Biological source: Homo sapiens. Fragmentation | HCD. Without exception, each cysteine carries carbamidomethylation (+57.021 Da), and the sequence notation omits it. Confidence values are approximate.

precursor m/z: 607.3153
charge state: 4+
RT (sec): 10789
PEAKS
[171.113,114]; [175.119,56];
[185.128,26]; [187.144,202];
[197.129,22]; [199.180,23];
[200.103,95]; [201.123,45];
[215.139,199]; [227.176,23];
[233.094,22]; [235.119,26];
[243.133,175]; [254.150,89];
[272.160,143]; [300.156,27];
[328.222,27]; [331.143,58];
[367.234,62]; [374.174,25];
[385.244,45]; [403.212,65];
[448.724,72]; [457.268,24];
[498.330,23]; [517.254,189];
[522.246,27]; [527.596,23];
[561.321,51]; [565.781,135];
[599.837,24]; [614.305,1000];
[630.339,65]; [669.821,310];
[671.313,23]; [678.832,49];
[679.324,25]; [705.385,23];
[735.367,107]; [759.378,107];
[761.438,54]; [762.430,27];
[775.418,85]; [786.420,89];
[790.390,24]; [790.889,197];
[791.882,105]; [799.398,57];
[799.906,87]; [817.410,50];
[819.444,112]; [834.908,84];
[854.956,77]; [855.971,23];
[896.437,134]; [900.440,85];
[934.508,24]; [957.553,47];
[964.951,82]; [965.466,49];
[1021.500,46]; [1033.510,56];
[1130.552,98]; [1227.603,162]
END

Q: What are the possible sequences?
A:
1. GITLIEMAQIEPPHHELNPMR [99%]

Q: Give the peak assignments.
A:
mz,ion
614.305,y10++
669.821,y11-H2O++
187.144,int. IT-CO
215.139,int. IT
790.889,y13-NH3++
517.254,y4+
243.133,int. IE
1227.603,y10+
272.160,b3+
565.781,y9++
896.437,y7+
171.113,b2+
759.378,y6+
735.367,y12++
1130.552,y9+
200.103,int. AQ
254.150,b3-H2O+
799.906,y13++ M+1
900.440,y15++
834.908,y14++
964.951,y16++
448.724,y7++
630.339,y5+
403.212,y3+
367.234,b4-H2O+
331.143,int. MAQ
799.398,y13++
175.119,y1+
1033.510,y8+
678.832,y11++
1021.500,y17++
385.244,b4+
328.222,int. ITL
235.119,int. PH
374.174,int. IEM
790.390,y13-H2O++
457.268,int. TLIE
199.180,int. LI-CO
227.176,int. LI
498.330,b5+
197.129,int. IT-H2O

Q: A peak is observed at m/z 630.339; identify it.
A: m/z 630.339 represents y5+, namely the last 5 residues (LNPMR), charge 1+.